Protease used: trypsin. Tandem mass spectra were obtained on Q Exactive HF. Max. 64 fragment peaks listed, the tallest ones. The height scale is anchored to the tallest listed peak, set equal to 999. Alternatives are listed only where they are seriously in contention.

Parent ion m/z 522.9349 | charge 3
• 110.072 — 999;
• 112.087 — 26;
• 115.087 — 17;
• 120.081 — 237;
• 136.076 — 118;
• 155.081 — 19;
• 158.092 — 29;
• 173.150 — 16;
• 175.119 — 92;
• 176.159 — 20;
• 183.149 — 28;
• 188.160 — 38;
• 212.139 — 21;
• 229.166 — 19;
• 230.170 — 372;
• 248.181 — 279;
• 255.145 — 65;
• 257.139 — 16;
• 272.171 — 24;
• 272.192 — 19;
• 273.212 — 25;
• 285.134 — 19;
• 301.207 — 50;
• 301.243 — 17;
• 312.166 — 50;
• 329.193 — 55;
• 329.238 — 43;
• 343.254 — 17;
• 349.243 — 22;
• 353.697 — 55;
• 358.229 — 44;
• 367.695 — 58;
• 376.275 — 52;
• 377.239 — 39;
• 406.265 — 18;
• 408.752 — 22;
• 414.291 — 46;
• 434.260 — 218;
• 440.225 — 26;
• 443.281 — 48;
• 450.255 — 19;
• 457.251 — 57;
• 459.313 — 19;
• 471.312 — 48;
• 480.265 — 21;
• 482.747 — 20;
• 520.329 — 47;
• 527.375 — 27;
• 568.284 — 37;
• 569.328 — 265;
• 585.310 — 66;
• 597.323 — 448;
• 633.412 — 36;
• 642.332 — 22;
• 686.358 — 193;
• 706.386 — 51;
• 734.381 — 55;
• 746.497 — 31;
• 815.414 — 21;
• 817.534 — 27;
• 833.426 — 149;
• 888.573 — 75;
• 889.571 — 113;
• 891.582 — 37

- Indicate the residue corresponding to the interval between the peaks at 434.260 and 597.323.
  Difference 163.063, in line with tyrosine (Y) (residue mass 163.063).

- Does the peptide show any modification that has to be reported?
  Yep: a TMT 6/10/11-plex tag on the N-terminus.

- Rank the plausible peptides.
  (+229.16)-FGYHFTQQGPR (prob. 99%)

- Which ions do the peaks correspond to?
  imm(H)	110.072
imm(R-NH3)	112.087
imm(F)	120.081
imm(Y)	136.076
internal-GP	155.081
y1-NH3+	158.092
y1+	175.119
intact tag	230.170
y2-NH3+	255.145
internal-HF-CO	257.139
y2+	272.171
internal-HF	285.134
y3-NH3+	312.166
y3+	329.193
a1+	349.243
b4++	367.695
b1+	377.239
a2+	406.265
b2+	434.260
y4-NH3+	440.225
y4+	457.251
b6-H2O++	482.747
y5-NH3+	568.284
a3+	569.328
y5+	585.310
b3+	597.323
y6+	686.358
a4+	706.386
b4+	734.381
y7-H2O+	815.414
y7+	833.426

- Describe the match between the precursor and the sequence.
  Since the calculated m/z is 522.9387, the error works out to -7.2 ppm.

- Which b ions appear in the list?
  b1, b2, b3 and b4.

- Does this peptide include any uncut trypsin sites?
  The peptide contains none.